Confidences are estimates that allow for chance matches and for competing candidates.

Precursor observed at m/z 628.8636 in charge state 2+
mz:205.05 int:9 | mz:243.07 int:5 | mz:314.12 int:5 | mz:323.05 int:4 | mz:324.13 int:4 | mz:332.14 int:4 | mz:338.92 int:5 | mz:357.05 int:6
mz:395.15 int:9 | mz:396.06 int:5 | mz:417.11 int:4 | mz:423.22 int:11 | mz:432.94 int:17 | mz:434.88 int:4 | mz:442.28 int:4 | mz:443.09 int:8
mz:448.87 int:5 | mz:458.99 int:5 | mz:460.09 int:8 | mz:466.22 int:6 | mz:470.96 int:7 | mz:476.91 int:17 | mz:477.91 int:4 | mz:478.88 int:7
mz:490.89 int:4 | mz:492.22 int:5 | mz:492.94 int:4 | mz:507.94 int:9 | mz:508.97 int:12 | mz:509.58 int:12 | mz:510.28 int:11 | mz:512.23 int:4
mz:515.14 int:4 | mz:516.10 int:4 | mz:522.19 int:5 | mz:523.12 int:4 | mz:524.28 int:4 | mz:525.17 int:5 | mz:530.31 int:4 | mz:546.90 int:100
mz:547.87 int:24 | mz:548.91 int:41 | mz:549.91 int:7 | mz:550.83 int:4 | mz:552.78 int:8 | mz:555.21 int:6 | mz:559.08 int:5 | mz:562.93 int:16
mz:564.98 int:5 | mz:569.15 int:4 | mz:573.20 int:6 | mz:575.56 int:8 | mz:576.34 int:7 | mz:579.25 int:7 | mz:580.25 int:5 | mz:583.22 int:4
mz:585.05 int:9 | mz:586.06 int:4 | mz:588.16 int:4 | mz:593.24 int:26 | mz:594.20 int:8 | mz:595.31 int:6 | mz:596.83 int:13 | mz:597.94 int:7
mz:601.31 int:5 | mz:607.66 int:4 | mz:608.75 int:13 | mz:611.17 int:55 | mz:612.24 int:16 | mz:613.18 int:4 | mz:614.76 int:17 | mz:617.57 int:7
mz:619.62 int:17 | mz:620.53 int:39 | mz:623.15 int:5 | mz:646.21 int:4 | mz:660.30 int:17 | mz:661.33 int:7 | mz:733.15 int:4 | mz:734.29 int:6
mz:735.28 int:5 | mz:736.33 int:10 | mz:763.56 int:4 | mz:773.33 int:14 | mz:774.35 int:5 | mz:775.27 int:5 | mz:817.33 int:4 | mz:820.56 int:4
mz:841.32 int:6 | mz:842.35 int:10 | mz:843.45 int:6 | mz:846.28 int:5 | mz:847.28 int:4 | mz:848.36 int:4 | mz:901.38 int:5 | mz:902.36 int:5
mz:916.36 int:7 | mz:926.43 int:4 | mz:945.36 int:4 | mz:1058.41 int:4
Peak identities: 332.14 = y3 | 660.30 = y6 | 773.33 = y7 | 507.94 = y9^2 | 243.07 = b2 | 466.22 = b4-H2O | 579.25 = b5-H2O | 619.62 = parent-H2O^2 | 661.33 = y6 isotope | 774.35 = y7 isotope
Interpretation: ELLQLSLQQGK (0.90)
Modifications: none; Elemental formula: C55H97N15O18; Calculated monoisotopic mass: 1255.7136 Da; Precursor mass error: -0.8 ppm; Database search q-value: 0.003; Observed mass: 1255.713 Da; Residues the ladder does not order: E1-L2, L3-Q4, S6-Q8, Q9-K11

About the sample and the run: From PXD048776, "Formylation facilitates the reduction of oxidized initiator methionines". Sample organism: Escherichia coli. Experimental condition: method: C18 nanoLC, Orbitrap Fusion Lumos, positive mode, DDA CID. Digestion enzyme: trypsin. Fragmentation was carried out by CID. Expect fragment mass errors of up to 0.5 m/z.